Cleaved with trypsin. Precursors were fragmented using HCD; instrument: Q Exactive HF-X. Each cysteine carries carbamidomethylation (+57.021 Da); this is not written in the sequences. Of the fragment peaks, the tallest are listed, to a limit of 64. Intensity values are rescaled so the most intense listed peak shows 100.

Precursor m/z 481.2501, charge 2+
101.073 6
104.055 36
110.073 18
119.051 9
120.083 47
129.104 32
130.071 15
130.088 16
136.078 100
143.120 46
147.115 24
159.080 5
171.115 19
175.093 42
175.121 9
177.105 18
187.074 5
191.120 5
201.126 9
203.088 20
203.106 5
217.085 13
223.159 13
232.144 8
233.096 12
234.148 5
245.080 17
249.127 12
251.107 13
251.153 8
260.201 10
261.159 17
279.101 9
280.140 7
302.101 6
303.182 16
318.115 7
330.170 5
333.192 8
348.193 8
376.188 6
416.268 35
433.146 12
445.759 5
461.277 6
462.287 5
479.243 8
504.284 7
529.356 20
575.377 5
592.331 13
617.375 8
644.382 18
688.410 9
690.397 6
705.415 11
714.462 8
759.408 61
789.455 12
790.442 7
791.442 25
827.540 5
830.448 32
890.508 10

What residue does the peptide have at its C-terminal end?
R (arginine).

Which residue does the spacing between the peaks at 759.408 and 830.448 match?
The spacing of 71.040 matches alanine (A), whose residue mass is 71.037.

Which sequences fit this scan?
  MADDIIAGR [0.99]

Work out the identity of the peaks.
759.41 (y7), 175.09 (a2), 104.06 (imm M), 416.27 (y4), 830.45 (y8), 203.09 (b2), 529.36 (y5), 644.38 (y6), 303.18 (y3), 433.15 (b4), 175.12 (y1), 232.14 (y2), 318.12 (b3), 302.10 (int. ADD)

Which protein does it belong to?
23S rRNA (Guanosine(2251)-2'-O)-methyltransferase RlmB (rlmB, A0A1D2KGZ7, Brochothrix thermosphacta), residues 1 to 9.

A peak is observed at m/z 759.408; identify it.
m/z 759.408 is labelled y7, which refers to the last 7 residues (DDIIAGR), charge 1+.

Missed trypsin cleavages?
No, none.

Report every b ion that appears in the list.
b2, b3 and b4.